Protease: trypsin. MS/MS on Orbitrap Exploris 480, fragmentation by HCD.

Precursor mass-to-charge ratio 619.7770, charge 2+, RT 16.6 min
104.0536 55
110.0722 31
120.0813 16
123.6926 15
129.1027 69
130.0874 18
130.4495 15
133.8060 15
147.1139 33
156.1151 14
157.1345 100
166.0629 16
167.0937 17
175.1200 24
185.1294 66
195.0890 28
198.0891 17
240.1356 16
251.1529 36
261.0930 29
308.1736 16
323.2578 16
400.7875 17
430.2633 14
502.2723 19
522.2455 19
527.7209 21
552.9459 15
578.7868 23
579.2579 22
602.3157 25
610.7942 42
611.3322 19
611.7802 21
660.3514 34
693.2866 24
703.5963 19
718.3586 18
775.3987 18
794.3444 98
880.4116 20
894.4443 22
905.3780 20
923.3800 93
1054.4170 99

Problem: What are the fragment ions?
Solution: 147.1139 -> y1 | 579.2579 -> y5 | 693.2866 -> y6 | 794.3444 -> y7 | 923.3800 -> y8 | 1054.4170 -> y9 | 527.7209 -> y9 2+ | 185.1294 -> b2 | 129.1027 -> y1-H2O | 130.0874 -> y1-NH3 | 905.3780 -> y8-H2O | 157.1345 -> a2 | 261.0930 -> internal-ME | 104.0536 -> imm. M

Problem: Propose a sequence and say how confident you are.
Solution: ALMETNGDMEK (99%)

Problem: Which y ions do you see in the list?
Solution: y1, y5, y6, y7, y8 and y9.

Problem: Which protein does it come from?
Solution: Elongation factor Ts (tsf, A0A1M6B2X9, Desulfofundulus thermosubterraneus), residues 26 to 36.

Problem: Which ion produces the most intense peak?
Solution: The annotation at m/z 157.1345 is a2, which stands for the first 2 residues (AL), charge 1+, minus CO.

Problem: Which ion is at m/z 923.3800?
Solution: The annotation at m/z 923.3800 is y8, which stands for the last 8 residues (ETNGDMEK), charge 1+.